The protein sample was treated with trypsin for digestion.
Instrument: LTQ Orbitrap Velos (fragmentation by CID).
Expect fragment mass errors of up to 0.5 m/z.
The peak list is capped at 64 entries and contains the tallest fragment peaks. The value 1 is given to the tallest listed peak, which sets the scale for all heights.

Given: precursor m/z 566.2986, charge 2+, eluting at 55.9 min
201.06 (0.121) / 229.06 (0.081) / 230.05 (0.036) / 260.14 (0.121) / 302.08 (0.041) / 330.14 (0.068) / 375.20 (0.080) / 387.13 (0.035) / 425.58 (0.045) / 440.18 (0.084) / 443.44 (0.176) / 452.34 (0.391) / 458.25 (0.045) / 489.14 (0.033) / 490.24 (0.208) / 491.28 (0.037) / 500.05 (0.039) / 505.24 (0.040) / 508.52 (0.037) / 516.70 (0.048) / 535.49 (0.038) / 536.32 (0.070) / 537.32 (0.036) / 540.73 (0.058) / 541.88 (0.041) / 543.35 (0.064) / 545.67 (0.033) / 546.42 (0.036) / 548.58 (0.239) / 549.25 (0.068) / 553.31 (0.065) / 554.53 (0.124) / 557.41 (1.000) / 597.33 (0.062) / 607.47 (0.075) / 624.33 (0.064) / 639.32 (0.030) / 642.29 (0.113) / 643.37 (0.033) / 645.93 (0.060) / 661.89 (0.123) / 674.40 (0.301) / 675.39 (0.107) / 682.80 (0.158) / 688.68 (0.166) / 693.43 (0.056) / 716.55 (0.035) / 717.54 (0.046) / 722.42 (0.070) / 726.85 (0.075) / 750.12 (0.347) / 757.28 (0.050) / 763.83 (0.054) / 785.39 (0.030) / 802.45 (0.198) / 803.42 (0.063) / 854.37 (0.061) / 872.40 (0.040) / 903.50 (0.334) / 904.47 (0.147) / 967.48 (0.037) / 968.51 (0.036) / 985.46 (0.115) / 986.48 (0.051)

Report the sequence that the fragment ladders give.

The precursor has m/z 566.2986 and charge 2+, which gives a neutral mass of 1130.583 Da.

y ladder, read from the C-terminal end, beginning with water plus a proton (19.018):
y2 260.14: +241.12 = a gap (could be K/Q + L/I, in either order)
y3 375.20: +115.06 = D
y4 490.24: +115.04 = D
y6 674.40: +184.16 = a gap (could be A + L/I, or P + S, in either order)
y7 802.45: +128.05 = K/Q
y8 903.50: +101.05 = T
Last y ion to MH+: 228.09 = a gap (could be D + L/I, or E + V, or M + P, or N + N, in either order)

The b series goes from the N-terminus, and its starting value is a proton (1.007):
b2 229.06: +228.05 = a gap (could be D + L/I, or E + V, or M + P, or N + N, in either order)
b3 330.14: +101.08 = T
b4 458.25: +128.11 = K/Q
b6 642.29: +184.04 = a gap (could be A + L/I, or P + S, in either order)
b7 757.28: +114.99 = D
b8 872.40: +115.12 = D
b9 985.46: +113.06 = L/I
(MH+ - H2O) less the final b ion: 128.12 = K/Q

These singly charged ions give only part of the sequence: {228.05}T(K/Q){184.04}DDL(K/Q). Mass does not tell L from I, so L stands for either.

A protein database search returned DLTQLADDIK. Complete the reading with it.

- DL: calculated 228.111, observed 228.05
- LA: calculated 184.121, observed 184.04
Peptide mass: 1130.582 Da (calculated).

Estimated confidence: 99%
Explained peaks: 201.06 is a2, 229.06 is b2, 260.14 is y2, 302.08 is a3, 330.14 is b3, 375.20 is y3, 440.18 is b4-H2O, 443.44 is y8-H2O++, 452.34 is y8++, 458.25 is b4, 490.24 is y4, 491.28 is y4 M+1, 553.31 is b5-H2O, 557.41 is prec-H2O++, 624.33 is b6-H2O, 642.29 is b6, 643.37 is b6 M+1, 674.40 is y6, 675.39 is y6 M+1, 757.28 is b7, 785.39 is y7-NH3, 802.45 is y7, 803.42 is y7 M+1, 854.37 is b8-H2O, 872.40 is b8, 903.50 is y8, 904.47 is y8 M+1, 967.48 is b9-H2O, 985.46 is b9, 986.48 is b9 M+1